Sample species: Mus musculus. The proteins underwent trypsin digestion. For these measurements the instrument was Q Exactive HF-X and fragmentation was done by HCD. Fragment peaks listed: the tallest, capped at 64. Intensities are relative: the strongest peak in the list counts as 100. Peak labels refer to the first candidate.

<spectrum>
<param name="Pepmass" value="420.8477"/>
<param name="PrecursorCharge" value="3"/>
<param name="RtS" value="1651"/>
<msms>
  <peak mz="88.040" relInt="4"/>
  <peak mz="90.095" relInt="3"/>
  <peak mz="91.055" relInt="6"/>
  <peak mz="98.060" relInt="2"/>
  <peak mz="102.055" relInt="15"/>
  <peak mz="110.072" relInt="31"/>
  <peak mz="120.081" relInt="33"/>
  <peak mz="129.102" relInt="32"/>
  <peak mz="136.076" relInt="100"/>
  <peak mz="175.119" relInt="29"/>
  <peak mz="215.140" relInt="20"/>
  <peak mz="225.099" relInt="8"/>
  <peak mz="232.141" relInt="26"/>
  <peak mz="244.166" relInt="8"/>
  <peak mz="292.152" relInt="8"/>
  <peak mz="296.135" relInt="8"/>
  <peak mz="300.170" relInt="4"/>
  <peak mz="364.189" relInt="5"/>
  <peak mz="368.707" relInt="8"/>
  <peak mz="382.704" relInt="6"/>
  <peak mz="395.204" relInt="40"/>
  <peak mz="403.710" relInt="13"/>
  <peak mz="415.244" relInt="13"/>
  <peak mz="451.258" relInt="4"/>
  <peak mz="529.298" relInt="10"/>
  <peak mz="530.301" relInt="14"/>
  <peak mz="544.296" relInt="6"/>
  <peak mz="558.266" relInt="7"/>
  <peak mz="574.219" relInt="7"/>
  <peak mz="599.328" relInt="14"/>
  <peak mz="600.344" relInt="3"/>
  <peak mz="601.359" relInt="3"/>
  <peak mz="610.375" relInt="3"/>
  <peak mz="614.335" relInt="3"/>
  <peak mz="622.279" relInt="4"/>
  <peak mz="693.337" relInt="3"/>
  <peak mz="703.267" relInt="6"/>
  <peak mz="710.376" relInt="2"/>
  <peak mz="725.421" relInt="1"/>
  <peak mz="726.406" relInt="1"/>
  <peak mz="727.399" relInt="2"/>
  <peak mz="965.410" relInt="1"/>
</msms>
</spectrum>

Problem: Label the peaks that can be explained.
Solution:
175.119,y1+ +R
232.141,y2+ +G
395.204,y3+ +Y
558.266,y4+ +Y
965.410,y7+ +YDE
296.135,b3+ +ASH
574.219,b5+ +YD
703.267,b6+ +E
225.099,SH internal
88.040,Imm-D
102.055,Imm-E
110.072,Imm-H
136.076,Imm-Y

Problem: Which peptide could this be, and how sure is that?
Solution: ASHYDEYYGR [99%]

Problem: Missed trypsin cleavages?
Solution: No site was missed.

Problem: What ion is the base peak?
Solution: m/z 136.076: Imm-Y, the immonium ion of tyrosine.

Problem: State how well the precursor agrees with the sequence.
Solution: Compared with the calculated m/z (420.8475), the error amounts to +0.4 ppm.

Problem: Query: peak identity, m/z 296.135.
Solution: That's b3+ at m/z 296.135, in other words the first 3 residues (ASH), charge 1+.